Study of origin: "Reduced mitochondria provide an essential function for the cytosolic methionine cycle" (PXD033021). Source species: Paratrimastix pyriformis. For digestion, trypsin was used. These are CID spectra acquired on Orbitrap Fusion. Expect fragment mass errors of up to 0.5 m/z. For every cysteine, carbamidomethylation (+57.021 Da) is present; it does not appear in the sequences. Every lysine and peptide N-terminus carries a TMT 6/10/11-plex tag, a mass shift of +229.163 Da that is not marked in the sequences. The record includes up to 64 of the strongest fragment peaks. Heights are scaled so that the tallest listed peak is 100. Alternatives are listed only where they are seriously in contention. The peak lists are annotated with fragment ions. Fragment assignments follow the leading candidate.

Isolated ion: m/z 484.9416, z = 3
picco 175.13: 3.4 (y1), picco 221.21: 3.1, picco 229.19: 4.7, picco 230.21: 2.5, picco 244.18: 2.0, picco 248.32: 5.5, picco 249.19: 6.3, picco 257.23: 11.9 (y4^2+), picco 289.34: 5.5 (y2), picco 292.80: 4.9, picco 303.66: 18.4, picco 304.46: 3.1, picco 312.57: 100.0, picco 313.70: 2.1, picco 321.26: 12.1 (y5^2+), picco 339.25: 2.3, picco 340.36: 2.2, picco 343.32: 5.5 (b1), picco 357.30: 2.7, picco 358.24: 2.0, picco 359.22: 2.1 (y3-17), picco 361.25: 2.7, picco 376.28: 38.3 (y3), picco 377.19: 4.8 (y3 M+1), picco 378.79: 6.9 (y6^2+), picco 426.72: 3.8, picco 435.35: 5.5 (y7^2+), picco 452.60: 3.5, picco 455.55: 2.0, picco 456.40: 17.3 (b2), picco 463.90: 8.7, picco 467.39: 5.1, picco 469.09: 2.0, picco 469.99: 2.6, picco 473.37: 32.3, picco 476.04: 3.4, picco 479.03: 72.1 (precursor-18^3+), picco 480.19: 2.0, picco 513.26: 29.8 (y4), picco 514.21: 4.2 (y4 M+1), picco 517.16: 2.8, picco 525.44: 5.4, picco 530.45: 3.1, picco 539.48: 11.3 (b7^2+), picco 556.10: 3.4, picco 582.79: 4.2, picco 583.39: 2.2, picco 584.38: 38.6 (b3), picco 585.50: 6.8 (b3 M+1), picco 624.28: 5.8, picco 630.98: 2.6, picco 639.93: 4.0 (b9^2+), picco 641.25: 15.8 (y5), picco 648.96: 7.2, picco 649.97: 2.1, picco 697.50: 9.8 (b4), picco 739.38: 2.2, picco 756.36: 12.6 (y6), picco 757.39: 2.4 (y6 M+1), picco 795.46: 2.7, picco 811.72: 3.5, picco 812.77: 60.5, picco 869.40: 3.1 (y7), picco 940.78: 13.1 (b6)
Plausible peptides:
* LLQLDQHSNR [firm, 99%]
PTMs: only the fixed ones; Formula: C59[13C]4H106N19[15N]O19; Calculated monoisotopic mass: 1451.8048 Da; Precursor error: -1.2 ppm; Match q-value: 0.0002; Source protein: HECT E3 ubiquitin ligase (PAPYR_11101, A0ABQ8U8Q8); Location: 3141-3150; Residues whose order the peaks leave open: none